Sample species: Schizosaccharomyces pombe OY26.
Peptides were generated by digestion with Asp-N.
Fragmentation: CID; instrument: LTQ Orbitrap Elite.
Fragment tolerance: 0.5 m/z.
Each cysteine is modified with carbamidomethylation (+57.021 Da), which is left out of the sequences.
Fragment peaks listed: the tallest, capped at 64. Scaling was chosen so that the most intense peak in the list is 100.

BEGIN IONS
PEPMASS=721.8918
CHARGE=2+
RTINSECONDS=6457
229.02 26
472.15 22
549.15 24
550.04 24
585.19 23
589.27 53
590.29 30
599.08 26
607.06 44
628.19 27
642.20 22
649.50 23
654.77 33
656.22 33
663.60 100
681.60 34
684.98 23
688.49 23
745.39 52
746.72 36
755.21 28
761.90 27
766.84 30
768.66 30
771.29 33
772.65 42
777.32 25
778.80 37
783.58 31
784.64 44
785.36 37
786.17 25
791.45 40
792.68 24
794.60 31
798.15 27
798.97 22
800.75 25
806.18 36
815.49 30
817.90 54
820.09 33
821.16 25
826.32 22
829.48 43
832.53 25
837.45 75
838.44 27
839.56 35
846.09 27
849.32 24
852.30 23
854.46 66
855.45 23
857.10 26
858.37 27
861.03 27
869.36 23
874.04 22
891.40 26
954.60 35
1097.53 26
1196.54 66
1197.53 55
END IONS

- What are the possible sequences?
  DLIENLGVKDVEV
Posterior probability: 0.99

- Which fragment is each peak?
  589.27 [y5] | 688.49 [y6] | 745.39 [y7] | 858.37 [y8] | 229.02 [b2] | 585.19 [b5] | 755.21 [b7] | 854.46 [b8] | 1097.53 [b10] | 1196.54 [b11] | 599.08 [b11 2+ or y11-H2O 2+] | 855.45 [b8 isotope] | 1197.53 [b11 isotope]

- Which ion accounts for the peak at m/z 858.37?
  For m/z 858.37, the assignment is y8: the last 8 residues (LGVKDVEV), charge 1+.

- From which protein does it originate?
  Ubiquitin carboxyl-terminal hydrolase 2 (uch2, Q9UUB6), residues 15 to 27.

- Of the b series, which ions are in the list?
  b2, b5, b7, b8, b10 and b11.

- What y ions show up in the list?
  y5, y6, y7 and y8.